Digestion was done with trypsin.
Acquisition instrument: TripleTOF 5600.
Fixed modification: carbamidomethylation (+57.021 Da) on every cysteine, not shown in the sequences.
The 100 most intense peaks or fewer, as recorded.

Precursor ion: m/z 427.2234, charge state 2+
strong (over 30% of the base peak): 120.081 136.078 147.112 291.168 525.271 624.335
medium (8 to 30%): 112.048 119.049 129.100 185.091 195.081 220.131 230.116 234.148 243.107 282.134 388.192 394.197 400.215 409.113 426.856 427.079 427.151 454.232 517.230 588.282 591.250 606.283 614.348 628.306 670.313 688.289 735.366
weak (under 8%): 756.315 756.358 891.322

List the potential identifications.
1. TQVAYGSK: 99%

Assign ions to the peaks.
136.078 [Y immonium], 147.112 [y1], 230.116 [b2], 234.148 [y2], 291.168 [y3], 400.215 [b4], 454.232 [y4], 525.271 [y5], 624.335 [y6], 735.366 [y7-NH3]

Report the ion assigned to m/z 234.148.
mz=234.148; ion=y2; description=the last 2 residues (SK), charge 1+

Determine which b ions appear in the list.
b2 and b4.

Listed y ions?
y1, y2, y3, y4, y5 and y6.

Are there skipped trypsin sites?
No missed cleavages.